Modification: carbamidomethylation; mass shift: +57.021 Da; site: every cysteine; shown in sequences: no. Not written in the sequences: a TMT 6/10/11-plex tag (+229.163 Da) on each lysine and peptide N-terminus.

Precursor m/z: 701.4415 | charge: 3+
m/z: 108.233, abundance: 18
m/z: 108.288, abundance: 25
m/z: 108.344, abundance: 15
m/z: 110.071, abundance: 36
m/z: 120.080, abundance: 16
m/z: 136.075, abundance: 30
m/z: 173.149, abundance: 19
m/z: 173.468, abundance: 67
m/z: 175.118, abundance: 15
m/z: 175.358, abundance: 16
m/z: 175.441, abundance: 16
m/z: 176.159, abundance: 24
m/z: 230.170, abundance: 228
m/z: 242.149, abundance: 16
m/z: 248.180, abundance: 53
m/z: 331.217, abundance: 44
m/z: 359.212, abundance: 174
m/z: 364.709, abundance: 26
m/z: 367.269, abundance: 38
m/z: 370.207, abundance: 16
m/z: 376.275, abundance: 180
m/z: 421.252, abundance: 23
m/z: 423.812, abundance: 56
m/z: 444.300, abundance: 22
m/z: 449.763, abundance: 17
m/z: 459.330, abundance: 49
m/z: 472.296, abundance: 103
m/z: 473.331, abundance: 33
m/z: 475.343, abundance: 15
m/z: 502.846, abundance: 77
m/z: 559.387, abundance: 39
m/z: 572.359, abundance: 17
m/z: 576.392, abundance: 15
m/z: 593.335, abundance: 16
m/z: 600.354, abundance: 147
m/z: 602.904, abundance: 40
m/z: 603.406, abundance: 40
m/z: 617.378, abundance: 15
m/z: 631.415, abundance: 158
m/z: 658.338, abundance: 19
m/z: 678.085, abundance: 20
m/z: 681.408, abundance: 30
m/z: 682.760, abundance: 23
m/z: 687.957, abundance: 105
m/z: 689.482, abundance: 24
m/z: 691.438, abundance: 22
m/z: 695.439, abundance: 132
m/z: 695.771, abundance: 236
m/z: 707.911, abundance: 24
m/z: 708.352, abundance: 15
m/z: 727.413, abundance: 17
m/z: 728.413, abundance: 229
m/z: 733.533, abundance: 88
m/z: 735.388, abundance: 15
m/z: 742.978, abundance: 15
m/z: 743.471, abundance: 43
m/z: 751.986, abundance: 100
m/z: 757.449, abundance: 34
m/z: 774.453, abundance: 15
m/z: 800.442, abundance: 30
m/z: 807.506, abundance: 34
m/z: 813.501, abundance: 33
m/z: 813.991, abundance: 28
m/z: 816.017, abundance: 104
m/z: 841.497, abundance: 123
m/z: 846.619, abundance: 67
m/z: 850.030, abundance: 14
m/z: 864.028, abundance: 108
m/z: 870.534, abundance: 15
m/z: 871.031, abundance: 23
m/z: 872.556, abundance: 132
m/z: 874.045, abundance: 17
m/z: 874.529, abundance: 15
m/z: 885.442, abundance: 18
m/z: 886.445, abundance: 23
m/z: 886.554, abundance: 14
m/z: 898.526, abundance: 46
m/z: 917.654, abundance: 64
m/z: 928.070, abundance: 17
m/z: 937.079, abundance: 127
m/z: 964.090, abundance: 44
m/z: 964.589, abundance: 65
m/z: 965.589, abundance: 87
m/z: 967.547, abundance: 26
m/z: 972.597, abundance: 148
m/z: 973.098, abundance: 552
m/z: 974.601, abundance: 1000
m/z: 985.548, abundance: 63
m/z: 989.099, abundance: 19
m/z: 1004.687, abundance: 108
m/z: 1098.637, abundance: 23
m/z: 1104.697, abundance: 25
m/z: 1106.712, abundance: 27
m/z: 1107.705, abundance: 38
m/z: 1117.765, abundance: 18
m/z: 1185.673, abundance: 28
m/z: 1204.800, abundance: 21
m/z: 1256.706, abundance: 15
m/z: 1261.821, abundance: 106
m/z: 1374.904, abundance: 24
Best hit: ELQQIGSLSALKK - 0.99
PTMs: only the fixed ones
Molecular formula: C86[13C]12H171N20[15N]3O26
Error: -2.5 ppm
Bond coverage: 12 of 12
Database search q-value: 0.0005
From protein: Carbamoyl phosphate synthase arginine-specific large chain, mitochondrial (CTHT_0009410, G0S0B3)
Residues: 549-561
Peak assignments: 230.170: intact tag | 242.149: int. LQ | 331.217: a1+ | 359.212: b1+ | 367.269: y2++ | 370.207: int. LQQ | 376.275: y1+ | 423.812: y3++ | 444.300: a2+ | 459.330: y4++ | 472.296: b2+ | 502.846: y5++ | 559.387: y6++ | 572.359: a3+ | 600.354: b3+ | 602.904: y7++ | 603.406: y7++ isotope | 631.415: y8++ | 687.957: y9++ | 695.439: precursor-H2O+++ | 695.771: precursor-NH3+++ | 728.413: b4+ | 733.533: y2+ | 742.978: y10-H2O++ | 743.471: y10-NH3++ | 751.986: y10++ | 807.506: y11-NH3++ | 813.501: a5+ | 816.017: y11++ | 841.497: b5+ | 846.619: y3+ | 864.028: b12++ | 872.556: y12++ | 898.526: b6+ | 917.654: y4+ | 967.547: b7-H2O+ | 985.548: b7+ | 1004.687: y5+ | 1098.637: b8+ | 1117.765: y6+ | 1185.673: b9+ | 1204.800: y7+ | 1256.706: b10+ | 1261.821: y8+ | 1374.904: y9+

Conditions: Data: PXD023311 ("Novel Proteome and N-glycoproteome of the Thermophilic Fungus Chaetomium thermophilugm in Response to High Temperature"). Sample: Thermochaetoides thermophila. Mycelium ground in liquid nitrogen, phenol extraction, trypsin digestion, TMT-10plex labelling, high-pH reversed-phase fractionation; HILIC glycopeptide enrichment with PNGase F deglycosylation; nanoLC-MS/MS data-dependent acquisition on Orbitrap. The sample: strain: CGMCC 3.17990; material: mycelium; medium: CCM medium; time: 3 days growth; temperature: 30, 50 and 55 °C mixed in one TMT set; fraction: 5. Enzyme used for proteolysis: trypsin. Instrument used: Q Exactive Plus. Fragmentation used: HCD.